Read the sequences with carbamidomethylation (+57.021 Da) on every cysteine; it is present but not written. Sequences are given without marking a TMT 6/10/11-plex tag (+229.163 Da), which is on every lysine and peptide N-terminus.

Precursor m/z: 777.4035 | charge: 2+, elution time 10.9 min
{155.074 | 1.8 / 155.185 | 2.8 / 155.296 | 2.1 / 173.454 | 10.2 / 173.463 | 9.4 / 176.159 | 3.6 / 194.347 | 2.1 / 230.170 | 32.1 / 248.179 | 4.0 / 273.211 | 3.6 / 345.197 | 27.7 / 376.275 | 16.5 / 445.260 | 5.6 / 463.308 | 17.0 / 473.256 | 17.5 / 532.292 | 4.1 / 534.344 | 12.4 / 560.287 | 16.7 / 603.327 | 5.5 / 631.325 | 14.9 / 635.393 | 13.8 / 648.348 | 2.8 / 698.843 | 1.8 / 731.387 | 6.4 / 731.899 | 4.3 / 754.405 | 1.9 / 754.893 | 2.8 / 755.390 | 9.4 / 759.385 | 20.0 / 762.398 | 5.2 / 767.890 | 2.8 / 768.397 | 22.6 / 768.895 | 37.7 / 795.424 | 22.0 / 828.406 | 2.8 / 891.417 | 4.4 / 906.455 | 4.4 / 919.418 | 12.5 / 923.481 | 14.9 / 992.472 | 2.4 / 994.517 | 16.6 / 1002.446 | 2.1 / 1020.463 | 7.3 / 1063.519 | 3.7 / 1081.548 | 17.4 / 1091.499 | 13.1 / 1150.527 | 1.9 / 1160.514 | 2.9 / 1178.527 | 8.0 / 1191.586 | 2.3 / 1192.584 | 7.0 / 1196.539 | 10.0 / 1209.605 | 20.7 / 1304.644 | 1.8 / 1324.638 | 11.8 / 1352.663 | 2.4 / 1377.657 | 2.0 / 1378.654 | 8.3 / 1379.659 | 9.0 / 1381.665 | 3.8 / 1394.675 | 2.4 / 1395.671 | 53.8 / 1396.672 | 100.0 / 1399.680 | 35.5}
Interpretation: DQSAQCTASK, 0.99
Elemental formula: C57[13C]8H110N16[15N]2O23S
Matched intensity: 57%
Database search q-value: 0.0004
From protein: E3 ubiquitin-protein ligase HUWE1 (HUWE1, Q7Z6Z7)
Position in protein: 2716-2725
Species: Homo sapiens
Stretches of unproven order: none
Assigned peaks:
768.895 → precursor-NH3^2
230.170 → whole tag
345.197 → b1
768.397 → precursor-H2O^2
795.424 → y5
1209.605 → y9
759.385 → b5
473.256 → b2
1081.548 → y8
463.308 → y2
560.287 → b3
994.517 → y7
376.275 → y1
923.481 → y6
631.325 → b4
635.393 → y4
1091.499 → b8
919.418 → b6
534.344 → y3
1178.527 → b9
1020.463 → b7
1192.584 → y9-NH3
731.387 → a5
445.260 → a2
603.327 → a4
891.417 → a6
906.455 → y6-NH3
532.292 → a3
1160.514 → b9-H2O
992.472 → a7
1002.446 → b7-H2O

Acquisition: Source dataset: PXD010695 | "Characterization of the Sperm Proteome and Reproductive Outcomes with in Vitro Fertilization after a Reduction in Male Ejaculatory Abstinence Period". In terms of species, the sample is from Homo sapiens. Recorded for this sample: material: sperm from semen; clinical group: normal. Enzymatic digestion was performed using trypsin. Spectra were acquired by HCD fragmentation; the instrument was Orbitrap Fusion.